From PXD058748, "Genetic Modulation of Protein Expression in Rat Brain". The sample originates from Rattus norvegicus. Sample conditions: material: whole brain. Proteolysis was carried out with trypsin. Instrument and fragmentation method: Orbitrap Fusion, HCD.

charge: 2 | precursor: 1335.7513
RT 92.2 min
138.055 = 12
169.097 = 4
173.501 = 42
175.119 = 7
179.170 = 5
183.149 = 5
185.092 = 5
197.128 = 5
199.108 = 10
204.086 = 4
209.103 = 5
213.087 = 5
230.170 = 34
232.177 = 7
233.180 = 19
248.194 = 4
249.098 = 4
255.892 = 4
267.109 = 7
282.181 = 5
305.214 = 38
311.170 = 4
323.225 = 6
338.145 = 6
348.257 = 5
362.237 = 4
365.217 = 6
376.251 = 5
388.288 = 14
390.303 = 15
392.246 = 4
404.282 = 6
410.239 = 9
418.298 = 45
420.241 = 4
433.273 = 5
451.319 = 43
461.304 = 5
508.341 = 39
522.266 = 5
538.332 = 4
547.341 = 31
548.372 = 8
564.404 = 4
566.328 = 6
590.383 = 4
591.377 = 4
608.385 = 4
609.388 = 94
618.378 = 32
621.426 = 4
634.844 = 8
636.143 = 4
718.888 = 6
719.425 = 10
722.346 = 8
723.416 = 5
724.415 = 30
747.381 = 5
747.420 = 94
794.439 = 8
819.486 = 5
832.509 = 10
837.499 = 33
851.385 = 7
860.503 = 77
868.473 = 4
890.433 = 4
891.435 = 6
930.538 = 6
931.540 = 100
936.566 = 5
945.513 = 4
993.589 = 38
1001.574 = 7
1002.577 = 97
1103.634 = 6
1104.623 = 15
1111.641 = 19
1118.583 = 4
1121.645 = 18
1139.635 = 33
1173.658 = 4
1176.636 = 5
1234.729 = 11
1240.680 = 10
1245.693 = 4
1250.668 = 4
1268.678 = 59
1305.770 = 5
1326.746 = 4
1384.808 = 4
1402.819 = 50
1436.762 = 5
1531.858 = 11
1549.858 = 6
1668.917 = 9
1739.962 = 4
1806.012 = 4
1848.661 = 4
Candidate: (+304.21)-LEAELAAHEPAIQGVLDTGK(+304.21) (confidence 0.99)
Precursor error: -0.2 ppm
Matched intensity: 77%
Backbone bonds with an ion: 19 of 19
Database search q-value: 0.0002
Observed mass: 2669.488 Da
Order not fixed by the main ion series: none
Fragment matches:
169.097  internal PA
209.103  internal AH
249.098  internal HE-H2O
267.109  internal HE
282.181  internal PAI
305.214  whole tag
338.145  internal AHE
390.303  a1
410.239  internal PAIQ
418.298  b1
451.319  y1
508.341  y2
547.341  b2
566.328  internal PAIQGV
590.383  a3
591.377  y3-H2O
609.388  y3
618.378  b3
718.888  b11^2
719.425  a4
724.415  y4
747.420  b4
819.486  y5-H2O
832.509  a5
837.499  y5
860.503  b5
931.540  b6
936.566  y6
993.589  y7
1002.577  b7
1103.634  y8-H2O
1104.623  y8-NH3
1111.641  a8
1118.583  y19-NH3^2
1121.645  y8
1139.635  b8
1234.729  y9
1240.680  a9
1250.668  b9-H2O
1268.678  b9
1305.770  y10
1326.746  precursor-H2O^2
1384.808  y11-H2O
1402.819  y11
1436.762  b11
1531.858  y12
1549.858  b12
1668.917  y13
1739.962  y14